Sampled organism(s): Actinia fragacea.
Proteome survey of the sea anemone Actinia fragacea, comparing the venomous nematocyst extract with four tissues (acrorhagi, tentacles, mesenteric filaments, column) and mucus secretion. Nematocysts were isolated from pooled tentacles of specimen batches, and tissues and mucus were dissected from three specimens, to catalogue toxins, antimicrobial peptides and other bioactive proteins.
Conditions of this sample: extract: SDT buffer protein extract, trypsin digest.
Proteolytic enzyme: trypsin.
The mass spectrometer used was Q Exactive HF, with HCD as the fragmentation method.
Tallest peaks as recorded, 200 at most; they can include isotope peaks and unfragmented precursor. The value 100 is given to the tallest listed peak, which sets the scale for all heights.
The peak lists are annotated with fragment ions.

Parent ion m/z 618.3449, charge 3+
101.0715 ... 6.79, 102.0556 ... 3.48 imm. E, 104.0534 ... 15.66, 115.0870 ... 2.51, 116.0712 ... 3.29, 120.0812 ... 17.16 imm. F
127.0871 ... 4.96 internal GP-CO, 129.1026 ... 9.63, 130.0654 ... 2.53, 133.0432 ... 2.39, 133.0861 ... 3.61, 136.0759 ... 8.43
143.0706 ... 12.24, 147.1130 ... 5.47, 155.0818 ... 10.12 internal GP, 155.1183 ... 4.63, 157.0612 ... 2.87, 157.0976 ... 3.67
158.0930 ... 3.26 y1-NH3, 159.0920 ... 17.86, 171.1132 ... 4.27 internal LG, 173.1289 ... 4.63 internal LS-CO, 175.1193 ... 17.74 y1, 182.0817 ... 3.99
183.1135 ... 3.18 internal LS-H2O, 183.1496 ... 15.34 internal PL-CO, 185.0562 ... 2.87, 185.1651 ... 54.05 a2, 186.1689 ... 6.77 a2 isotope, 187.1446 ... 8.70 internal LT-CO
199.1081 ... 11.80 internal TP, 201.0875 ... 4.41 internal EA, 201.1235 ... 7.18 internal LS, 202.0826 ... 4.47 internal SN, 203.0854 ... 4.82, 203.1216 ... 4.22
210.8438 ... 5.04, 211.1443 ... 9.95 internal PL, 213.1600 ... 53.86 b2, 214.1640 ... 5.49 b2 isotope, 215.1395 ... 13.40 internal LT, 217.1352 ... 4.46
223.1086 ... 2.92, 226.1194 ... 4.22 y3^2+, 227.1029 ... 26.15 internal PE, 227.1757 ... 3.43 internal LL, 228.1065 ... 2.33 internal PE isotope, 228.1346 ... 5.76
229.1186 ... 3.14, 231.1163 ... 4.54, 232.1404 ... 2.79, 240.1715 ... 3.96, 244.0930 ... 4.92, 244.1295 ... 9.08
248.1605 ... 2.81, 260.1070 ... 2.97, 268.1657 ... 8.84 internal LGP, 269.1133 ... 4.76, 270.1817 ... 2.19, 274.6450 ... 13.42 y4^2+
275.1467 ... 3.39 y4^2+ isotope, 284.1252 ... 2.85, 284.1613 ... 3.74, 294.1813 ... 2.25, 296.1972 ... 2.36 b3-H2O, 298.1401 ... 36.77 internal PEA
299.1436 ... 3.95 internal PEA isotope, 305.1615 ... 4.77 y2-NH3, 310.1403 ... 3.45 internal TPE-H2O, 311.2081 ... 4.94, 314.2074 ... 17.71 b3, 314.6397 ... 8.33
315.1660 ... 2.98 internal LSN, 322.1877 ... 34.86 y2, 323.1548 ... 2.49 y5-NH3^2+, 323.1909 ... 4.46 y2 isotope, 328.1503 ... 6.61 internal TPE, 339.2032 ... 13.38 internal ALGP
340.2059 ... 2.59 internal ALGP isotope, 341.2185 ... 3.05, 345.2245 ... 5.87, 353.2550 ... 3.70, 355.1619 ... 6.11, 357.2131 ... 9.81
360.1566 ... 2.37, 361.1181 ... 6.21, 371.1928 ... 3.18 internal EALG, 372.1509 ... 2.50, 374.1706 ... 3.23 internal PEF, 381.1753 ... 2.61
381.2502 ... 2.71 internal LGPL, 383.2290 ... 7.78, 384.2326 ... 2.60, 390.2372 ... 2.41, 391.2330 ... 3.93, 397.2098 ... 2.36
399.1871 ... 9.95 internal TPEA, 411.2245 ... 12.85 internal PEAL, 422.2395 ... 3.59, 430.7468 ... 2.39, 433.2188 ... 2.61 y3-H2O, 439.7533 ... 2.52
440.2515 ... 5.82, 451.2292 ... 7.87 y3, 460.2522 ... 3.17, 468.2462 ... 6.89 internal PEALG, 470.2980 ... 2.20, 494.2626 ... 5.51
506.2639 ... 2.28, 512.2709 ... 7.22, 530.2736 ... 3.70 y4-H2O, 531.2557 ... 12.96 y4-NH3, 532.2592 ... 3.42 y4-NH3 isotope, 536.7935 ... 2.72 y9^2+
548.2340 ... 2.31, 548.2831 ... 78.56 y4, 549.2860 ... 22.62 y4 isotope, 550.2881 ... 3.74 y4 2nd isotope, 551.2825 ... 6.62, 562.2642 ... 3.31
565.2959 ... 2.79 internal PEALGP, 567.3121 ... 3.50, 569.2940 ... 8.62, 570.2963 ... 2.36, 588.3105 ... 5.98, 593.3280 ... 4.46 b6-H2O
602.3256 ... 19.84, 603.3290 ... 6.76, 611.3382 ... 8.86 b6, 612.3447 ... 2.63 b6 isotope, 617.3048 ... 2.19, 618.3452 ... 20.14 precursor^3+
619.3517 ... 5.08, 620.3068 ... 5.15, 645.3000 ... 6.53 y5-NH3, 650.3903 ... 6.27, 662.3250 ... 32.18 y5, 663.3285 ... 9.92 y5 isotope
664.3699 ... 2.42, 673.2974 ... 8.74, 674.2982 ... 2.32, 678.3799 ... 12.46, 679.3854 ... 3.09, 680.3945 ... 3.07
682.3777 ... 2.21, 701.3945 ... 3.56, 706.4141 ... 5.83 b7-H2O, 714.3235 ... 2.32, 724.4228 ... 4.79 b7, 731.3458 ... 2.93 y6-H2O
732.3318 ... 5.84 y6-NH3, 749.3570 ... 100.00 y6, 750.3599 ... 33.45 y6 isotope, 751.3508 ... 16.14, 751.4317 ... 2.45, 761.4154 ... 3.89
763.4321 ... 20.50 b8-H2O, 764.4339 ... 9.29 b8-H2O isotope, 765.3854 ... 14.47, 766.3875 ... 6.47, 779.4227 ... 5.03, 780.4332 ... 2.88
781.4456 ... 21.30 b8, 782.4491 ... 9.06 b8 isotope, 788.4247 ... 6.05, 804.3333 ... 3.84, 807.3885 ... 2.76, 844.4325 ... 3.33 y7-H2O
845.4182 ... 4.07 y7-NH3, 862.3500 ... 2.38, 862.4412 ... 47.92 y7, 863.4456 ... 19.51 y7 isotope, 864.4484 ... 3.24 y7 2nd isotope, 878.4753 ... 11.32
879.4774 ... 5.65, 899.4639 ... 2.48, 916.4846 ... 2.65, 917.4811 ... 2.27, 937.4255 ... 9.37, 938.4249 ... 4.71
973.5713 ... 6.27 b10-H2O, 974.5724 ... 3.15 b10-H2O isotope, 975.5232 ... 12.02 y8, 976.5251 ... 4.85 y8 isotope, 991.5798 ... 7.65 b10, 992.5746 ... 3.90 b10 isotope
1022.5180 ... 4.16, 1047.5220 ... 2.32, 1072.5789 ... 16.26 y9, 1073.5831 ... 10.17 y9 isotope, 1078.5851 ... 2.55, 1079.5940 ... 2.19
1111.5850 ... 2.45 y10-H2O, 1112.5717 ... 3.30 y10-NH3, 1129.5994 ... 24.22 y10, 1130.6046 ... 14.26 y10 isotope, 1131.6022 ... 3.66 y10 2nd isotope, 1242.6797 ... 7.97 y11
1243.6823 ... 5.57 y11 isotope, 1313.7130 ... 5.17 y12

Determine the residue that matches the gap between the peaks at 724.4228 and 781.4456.
Measured gap 57.0228 versus residue mass 57.0215: a match to glycine (G).

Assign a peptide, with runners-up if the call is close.
VLTPEALGPLLSNPEFR (confident)

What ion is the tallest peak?
The peak at m/z 749.3570 is assigned to y6, which represents the last 6 residues (SNPEFR), charge 1+.

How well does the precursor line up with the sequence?
Calculation gives m/z 618.3438, hence an error of +1.8 ppm.

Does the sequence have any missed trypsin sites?
Count: 0.

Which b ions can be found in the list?
b2, b3, b6, b7, b8 and b10.